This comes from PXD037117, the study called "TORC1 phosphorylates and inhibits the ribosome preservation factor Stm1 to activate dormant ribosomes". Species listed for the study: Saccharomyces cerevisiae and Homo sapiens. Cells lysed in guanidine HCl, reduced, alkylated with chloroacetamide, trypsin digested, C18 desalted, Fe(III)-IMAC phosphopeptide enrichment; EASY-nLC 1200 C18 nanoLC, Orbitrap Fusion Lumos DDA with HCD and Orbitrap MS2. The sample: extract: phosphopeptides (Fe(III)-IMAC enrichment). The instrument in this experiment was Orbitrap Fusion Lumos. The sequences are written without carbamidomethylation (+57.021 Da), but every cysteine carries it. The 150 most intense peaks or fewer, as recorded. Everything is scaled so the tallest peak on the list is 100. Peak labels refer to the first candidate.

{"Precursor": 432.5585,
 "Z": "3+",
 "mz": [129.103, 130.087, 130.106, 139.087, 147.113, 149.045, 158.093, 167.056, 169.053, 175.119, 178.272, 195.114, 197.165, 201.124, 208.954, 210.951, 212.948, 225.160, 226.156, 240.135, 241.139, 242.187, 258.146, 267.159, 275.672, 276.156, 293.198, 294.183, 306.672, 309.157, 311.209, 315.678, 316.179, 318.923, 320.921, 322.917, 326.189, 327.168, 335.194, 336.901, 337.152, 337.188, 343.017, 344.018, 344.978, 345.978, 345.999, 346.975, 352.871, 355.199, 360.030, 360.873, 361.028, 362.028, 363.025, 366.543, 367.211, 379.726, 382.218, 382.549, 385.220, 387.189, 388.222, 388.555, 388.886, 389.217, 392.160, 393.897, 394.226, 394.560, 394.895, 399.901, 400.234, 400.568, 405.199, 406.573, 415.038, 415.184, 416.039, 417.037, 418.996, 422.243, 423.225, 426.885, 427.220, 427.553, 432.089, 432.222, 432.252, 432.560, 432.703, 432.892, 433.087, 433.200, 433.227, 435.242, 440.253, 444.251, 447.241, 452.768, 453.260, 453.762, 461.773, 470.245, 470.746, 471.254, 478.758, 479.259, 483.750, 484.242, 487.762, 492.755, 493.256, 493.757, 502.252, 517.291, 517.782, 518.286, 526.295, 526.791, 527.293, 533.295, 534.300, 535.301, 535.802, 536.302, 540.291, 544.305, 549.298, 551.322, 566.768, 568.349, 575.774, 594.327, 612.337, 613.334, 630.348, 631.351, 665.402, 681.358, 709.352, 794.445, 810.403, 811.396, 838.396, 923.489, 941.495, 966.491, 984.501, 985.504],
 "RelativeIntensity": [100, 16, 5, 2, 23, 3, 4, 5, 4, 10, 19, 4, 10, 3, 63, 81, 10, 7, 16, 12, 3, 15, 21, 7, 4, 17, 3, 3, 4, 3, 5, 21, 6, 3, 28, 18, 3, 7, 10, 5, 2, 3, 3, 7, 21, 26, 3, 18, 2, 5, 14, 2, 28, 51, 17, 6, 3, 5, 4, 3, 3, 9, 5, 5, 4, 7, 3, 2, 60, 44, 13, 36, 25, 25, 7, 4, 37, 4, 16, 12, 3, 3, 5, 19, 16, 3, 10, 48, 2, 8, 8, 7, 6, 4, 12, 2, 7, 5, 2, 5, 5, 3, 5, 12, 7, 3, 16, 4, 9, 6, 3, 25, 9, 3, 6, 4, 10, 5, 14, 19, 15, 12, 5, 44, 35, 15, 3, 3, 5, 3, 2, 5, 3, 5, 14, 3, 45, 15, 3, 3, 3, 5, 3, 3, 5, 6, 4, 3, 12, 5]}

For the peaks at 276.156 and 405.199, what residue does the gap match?
Gap 129.043: glutamate (E), residue mass 129.043.

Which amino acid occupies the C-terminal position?
Lysine, symbol K.

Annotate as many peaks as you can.
129.103	y1-H2O
130.087	y1-NH3
130.106	y1-H2O iso1
147.113	y1
225.160	b2-NH3
242.187	b2
258.146	y2-H2O
276.156	y2
306.672	y5-H2O^2
311.209	b3-H3PO4
315.678	y5^2
316.179	y5^2 iso1
337.188	EKP-H2O internal
355.199	EKP internal
379.726	y6^2
387.189	y3-H2O
392.160	b3-NH3
399.901	prec-H3PO4^3
400.234	prec-H3PO4^3 iso1
400.568	prec-H3PO4^3 iso2
405.199	y3
426.885	prec-NH3^3
427.220	prec-NH3^3 iso1
427.553	prec-NH3^3 iso2
432.560	prec^3
432.892	prec^3 iso1
435.242	y7-H2O^2
440.253	b4-H3PO4
444.251	y7^2
461.773	b8-H3PO4^2
478.758	y8-H3PO4^2
479.259	y8-H3PO4^2 iso1
484.242	PKEE internal
502.252	b8-NH3^2
526.295	b9-H3PO4^2
533.295	y4
534.300	y4 iso1
535.301	y9-H3PO4^2
535.802	y9-H3PO4^2 iso1
536.302	y9-H3PO4^2 iso2
566.768	b9-NH3^2
568.349	b5-H3PO4
575.774	y9-NH3^2
612.337	y5-H2O
613.334	y5-H2O iso1
630.348	y5
631.351	y5 iso1
665.402	b6-H3PO4

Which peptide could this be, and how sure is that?
KLS(ph)EKPKEEK
Confidence: firm

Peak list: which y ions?
y1, y2, y3, y4, y5, y6 and y7.

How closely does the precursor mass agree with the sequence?
The error is +0.2 ppm, given a calculated m/z of 432.5584.